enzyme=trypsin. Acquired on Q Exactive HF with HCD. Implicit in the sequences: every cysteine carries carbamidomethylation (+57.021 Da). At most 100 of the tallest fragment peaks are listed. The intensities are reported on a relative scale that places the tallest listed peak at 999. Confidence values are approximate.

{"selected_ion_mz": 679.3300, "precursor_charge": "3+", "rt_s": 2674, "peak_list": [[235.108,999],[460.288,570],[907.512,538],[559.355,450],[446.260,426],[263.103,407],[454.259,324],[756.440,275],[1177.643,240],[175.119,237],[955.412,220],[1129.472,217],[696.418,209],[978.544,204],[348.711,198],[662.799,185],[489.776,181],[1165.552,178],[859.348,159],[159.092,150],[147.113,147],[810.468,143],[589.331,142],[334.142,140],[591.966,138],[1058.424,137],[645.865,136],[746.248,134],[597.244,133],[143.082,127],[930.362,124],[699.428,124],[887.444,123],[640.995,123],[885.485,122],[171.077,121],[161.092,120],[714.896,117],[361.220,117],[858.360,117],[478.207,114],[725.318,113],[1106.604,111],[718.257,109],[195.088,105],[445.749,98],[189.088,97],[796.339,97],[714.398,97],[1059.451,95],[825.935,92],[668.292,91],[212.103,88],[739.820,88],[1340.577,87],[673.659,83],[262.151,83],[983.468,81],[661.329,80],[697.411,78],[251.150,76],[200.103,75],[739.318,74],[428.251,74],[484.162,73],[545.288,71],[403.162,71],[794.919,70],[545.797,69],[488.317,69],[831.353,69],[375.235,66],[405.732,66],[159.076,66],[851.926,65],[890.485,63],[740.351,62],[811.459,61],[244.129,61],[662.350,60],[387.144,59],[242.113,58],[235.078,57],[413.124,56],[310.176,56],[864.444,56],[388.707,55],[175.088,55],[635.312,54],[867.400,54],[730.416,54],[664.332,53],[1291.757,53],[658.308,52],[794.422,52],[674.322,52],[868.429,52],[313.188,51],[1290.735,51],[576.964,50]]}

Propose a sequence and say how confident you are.
DFAS[Formyl]CHLAQAPNHVVVSR
Estimated confidence: fairly confident, 90%
Other contenders: none in contention

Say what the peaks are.
m/z 175.119: y1+
m/z 200.103: internal AQ
m/z 212.103: internal PN
m/z 235.108: a2+
m/z 251.150: internal HL
m/z 262.151: y2+
m/z 263.103: b2+
m/z 313.188: internal LAQ
m/z 334.142: b3+
m/z 348.711: y6++
m/z 361.220: y3+
m/z 405.732: y7++
m/z 413.124: internal S[Formyl]CH
m/z 445.749: y8-NH3++
m/z 454.259: y8++
m/z 460.288: y4+
m/z 484.162: internal AS[Formyl]CH
m/z 489.776: y9++
m/z 545.288: y10-NH3++
m/z 559.355: y5+
m/z 589.331: y11++
m/z 591.966: y16+++
m/z 645.865: y12++
m/z 673.659: p-NH3+++
m/z 696.418: y6+
m/z 714.398: y13++
m/z 714.896: y13++ isotope
m/z 718.257: a6+
m/z 739.318: b13++
m/z 739.820: b13++ isotope
m/z 746.248: b6+
m/z 851.926: y15++
m/z 859.348: b7+
m/z 887.444: y16++
m/z 890.485: y8-NH3+
m/z 907.512: y8+
m/z 978.544: y9+
m/z 1058.424: b9+
m/z 1106.604: y10+
m/z 1129.472: b10+
m/z 1177.643: y11+
m/z 1290.735: y12+
m/z 1340.577: b12+